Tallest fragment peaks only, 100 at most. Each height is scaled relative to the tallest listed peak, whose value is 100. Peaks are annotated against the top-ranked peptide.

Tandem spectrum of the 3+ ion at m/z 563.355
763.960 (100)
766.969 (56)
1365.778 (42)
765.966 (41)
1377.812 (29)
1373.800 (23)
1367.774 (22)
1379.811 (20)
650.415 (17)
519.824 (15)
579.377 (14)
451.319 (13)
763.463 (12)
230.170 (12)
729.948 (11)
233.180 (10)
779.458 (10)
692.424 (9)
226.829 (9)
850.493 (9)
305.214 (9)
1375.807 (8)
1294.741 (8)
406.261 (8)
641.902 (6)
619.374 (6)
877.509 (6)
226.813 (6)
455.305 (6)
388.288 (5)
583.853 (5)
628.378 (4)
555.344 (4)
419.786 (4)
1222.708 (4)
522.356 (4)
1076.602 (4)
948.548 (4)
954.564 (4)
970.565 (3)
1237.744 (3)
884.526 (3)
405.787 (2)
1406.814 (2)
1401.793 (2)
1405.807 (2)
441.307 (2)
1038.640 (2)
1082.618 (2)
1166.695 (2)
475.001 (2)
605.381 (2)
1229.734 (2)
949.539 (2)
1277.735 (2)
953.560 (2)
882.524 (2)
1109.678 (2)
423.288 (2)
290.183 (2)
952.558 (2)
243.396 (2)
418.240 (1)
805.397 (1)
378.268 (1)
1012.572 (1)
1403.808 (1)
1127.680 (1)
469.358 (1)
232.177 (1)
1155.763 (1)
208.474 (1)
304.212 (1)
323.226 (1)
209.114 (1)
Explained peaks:
305.21 intact tag
378.27 a(1)
406.26 b(1)
419.79 b(2)²⁺
451.32 y(1)
455.31 b(3)²⁺
519.82 b(4)²⁺
522.36 y(2)
555.34 b(5)²⁺
579.38 y(3)
583.85 b(6)²⁺
619.37 b(7)²⁺
641.90 y(7)²⁺
650.42 y(4)
779.46 y(5)
850.49 y(6)
1038.64 b(4)
1109.68 b(5)
1166.70 b(6)
1237.74 b(7)
Best hit: [TMTpro]-TK[TMTpro]AEAGAK[TMTpro] (confidence 0.99)
Chemical formula: C56[13C]21H133N13[15N]6O21; Monoisotopic mass: 1687.0450 Da; Explained intensity: 22%; Bond coverage: 7 of 7; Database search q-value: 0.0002; Order taken from the database: none

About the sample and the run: Species: Bdellovibrio bacteriovorus HD100. Sample conditions: strain: HD100 and K-12 MG1655; material: cell pellet; genotype: wild type; medium: Ca/HEPES buffer. Peptides were produced with trypsin as the protease. Spectra were acquired on Orbitrap Fusion Lumos.